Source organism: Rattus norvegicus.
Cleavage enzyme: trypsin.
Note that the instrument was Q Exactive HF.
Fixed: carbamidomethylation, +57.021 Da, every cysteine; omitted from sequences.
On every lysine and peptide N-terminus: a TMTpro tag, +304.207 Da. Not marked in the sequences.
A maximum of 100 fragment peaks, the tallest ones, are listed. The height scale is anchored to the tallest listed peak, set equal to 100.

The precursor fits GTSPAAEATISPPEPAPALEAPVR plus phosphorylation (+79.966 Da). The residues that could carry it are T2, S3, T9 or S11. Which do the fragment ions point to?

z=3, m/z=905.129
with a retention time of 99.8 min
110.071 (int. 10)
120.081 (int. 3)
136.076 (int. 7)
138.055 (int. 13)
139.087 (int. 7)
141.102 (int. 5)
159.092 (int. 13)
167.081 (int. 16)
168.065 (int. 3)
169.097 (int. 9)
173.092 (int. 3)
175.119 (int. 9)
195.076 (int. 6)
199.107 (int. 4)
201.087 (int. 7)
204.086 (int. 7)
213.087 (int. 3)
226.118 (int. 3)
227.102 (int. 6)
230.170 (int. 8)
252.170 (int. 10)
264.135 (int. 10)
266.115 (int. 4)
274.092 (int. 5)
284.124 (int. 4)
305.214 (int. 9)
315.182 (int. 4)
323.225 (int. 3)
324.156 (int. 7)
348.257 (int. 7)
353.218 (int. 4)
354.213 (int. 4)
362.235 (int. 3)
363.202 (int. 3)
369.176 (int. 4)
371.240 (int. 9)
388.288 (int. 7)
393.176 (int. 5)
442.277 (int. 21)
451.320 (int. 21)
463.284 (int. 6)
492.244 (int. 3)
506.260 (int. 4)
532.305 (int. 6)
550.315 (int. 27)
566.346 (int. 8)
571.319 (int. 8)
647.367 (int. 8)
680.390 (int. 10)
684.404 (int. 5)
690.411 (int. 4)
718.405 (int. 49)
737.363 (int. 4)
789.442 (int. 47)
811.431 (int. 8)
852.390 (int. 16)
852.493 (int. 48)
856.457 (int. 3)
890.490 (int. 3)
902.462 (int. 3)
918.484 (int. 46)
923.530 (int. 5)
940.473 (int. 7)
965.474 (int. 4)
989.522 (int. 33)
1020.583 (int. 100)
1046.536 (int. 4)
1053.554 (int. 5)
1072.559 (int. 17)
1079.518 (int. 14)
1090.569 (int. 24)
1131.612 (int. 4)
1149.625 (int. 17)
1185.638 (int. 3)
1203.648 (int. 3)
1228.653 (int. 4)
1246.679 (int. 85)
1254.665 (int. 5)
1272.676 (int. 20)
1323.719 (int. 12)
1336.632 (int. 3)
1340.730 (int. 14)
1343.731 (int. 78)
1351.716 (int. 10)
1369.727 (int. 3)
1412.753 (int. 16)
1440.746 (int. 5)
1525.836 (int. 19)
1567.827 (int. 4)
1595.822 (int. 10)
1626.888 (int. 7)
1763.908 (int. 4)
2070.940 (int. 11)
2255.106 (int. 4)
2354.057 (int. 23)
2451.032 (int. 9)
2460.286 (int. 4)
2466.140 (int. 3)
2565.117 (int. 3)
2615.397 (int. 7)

So it is S11: GTSPAAEATIS(ph)PPEPAPALEAPVR. The modification must be on S11, not on T9, to fit b9 at 1090.569 and b10 at 1203.648. Compatible with b5 at 718.405, b6 at 789.442 and b7 at 918.484: S11. Not compatible: S3. Checked against b5 at 718.405, b6 at 789.442 and b7 at 918.484: S11 fits, no fit for T2.

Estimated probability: 99%
Annotation: 141.102 = int. PA-CO, 169.097 = int. PA, 173.092 = int. AT, 175.119 = y1, 199.107 = int. PE-CO, 201.087 = int. AE, 227.102 = int. PE, 305.214 = intact tag, 324.156 = int. PPE, 353.218 = int. APAL, 354.213 = y3-NH3, 362.235 = b1, 369.176 = int. PAAE, 371.240 = y3, 442.277 = y4, 463.284 = b2, 492.244 = int. PPEPA, 532.305 = b3-H2O, 550.315 = b3, 571.319 = y5, 647.367 = b4, 684.404 = y6, 690.411 = a5, 718.405 = b5, 789.442 = b6, 852.493 = y8, 890.490 = a7, 918.484 = b7, 923.530 = y9, 989.522 = b8, 1020.583 = y10, 1072.559 = b9-H2O, 1090.569 = b9, 1131.612 = y11-H2O, 1149.625 = y11, 1185.638 = b10-H2O, 1203.648 = b10, 1246.679 = y12, 1272.676 = b11-H3PO4, 1343.731 = y13, 1369.727 = b12-H3PO4, 1412.753 = y14-H3PO4, 1525.836 = y15-H3PO4, 1595.822 = b14-H3PO4, 1626.888 = y16-H3PO4, 1763.908 = b16-H3PO4